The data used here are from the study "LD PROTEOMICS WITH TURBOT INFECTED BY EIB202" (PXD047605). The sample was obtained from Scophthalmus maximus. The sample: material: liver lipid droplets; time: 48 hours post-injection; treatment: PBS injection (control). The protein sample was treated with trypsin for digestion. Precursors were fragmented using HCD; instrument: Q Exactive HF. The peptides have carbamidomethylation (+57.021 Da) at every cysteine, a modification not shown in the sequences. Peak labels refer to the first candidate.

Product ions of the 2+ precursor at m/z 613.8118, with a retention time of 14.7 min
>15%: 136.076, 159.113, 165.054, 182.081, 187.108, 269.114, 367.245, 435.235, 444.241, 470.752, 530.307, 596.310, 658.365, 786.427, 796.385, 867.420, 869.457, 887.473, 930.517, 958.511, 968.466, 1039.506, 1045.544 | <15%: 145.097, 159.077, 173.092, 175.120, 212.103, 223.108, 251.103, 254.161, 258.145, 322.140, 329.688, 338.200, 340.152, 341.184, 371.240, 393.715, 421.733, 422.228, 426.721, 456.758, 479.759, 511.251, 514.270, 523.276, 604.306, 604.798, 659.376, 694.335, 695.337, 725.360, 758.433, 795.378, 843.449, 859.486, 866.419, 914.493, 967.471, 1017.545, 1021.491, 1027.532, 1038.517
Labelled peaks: y2 (269.114), b8 (958.511), y1 (182.081), b7-H2O++ (435.235), imm(Y) (136.076), b6 (786.427), b5 (658.365), b7 (887.473), a8 (930.517), b9 (1045.544), b7++ (444.241), b3 (367.245), b7-H2O (869.457), b4 (530.307), b8-H2O++ (470.752), b6++ (393.715), internal TA (173.092), internal AS (159.077), a6 (758.433), b5++ (329.688), b9-H2O (1027.532), internal TA-CO (145.097), y2-H2O (251.103), b2 (254.161), y3 (340.152), b8++ (479.759), a9 (1017.545), b9++ (523.276), b9-H2O++ (514.270), y3-H2O (322.140)
Suggested sequence: RPIYQQTASY (0.99)
Mods: none
Elemental formula: C55H83N15O17
Monoisotopic mass: 1225.6091 Da
From protein: S-adenosylmethionine synthase (mat1a, A0A8D3DH34)
Position in protein: 367-376
Species: Scophthalmus maximus